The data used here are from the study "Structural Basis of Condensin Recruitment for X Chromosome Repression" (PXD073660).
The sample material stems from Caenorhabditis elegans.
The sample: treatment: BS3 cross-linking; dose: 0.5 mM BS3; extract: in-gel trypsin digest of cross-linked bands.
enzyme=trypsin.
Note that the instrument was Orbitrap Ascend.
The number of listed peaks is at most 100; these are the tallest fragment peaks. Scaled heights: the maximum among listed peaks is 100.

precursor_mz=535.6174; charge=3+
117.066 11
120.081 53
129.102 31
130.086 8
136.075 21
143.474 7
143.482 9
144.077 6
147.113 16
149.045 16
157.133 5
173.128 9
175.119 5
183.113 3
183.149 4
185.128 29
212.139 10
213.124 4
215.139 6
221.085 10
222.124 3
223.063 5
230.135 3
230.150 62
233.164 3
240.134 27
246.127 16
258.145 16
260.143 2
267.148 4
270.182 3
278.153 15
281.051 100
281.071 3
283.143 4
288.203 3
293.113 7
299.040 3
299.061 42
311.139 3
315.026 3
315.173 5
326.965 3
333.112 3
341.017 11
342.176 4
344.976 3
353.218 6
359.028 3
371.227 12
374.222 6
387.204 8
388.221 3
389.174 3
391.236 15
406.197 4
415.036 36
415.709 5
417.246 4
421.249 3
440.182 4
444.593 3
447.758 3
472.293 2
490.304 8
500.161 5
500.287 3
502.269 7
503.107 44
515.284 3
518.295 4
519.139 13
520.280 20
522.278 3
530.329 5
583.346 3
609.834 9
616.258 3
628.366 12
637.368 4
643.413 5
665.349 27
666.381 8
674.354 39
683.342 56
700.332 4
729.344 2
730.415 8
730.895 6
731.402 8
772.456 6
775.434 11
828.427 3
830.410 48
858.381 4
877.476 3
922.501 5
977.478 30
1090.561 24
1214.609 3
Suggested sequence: [+57.0215]-SIEKLFFYEIMK [85%]
Chemical formula: C77H117N15O20S
Matched intensity: 54%
Fragment annotation:
m/z 117.066: a1
m/z 120.081: imm. F
m/z 129.102: y1-H2O
m/z 130.086: y1-NH3
m/z 136.075: imm. Y
m/z 147.113: y1
m/z 230.150: a2
m/z 240.134: b2-H2O
m/z 258.145: b2
m/z 260.143: y2-H2O
m/z 278.153: y2
m/z 283.143: internal FY-CO
m/z 293.113: internal YE
m/z 311.139: internal FY
m/z 342.176: y5++
m/z 353.218: internal IEK-H2O
m/z 371.227: internal IEK
m/z 388.221: b6++
m/z 391.236: y3
m/z 406.197: internal YEI
m/z 415.709: y6++
m/z 440.182: internal FYE
m/z 502.269: y4-H2O
m/z 515.284: b4
m/z 518.295: internal EKLF
m/z 520.280: y4
m/z 609.834: y9++
m/z 628.366: b5
m/z 665.349: y10-H2O++
m/z 674.354: y10++
m/z 683.342: y5
m/z 730.895: y11++
m/z 731.402: y11++ isotope
m/z 775.434: b6
m/z 830.410: y6
m/z 922.501: b7
m/z 977.478: y7
m/z 1090.561: y8
m/z 1214.609: b9